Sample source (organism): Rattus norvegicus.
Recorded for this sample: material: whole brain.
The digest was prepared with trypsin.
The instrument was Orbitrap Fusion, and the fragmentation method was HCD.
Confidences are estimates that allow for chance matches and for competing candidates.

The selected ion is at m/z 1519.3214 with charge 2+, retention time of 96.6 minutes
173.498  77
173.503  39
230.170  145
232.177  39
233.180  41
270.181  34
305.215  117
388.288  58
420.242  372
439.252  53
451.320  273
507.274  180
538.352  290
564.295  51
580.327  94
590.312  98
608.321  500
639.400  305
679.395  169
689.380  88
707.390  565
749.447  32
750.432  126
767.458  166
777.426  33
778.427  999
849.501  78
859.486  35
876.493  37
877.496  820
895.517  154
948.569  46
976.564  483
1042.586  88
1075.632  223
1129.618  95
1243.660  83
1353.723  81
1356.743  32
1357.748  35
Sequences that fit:
#1 (tmtpro)-DSTVAVVVYDITNLNSFQQTSK(tmtpro) (99%)
PTMs: a TMTpro tag on the N-terminus and a TMTpro tag on K22 | Formula: C122[13C]14H219N29[15N]4O44 | Calculated monoisotopic mass: 3036.6265 Da | Mass error: +0.6 ppm | Intensity explained: 92% | Backbone bonds with an ion: 18 of 21 | Organism: Rattus norvegicus | Observed mass: 3036.628 Da
Ion assignments:
270.181 VAV internal
305.215 whole tag
420.242 b1+
451.320 y1+
507.274 b2+
538.352 y2+
580.327 a3+
590.312 b3-H2O+
608.321 b3+
639.400 y3+
679.395 a4+
689.380 b4-H2O+
707.390 b4+
749.447 y4-H2O+
750.432 y4-NH3+
767.458 y4+
778.427 b5+
849.501 a6+
859.486 b6-H2O+
877.496 b6+
895.517 y5+
948.569 a7+
976.564 b7+
1042.586 y6+
1075.632 b8+
1129.618 y7+
1243.660 y8+
1353.723 b10+
1356.743 y9+
1357.748 y9+ iso1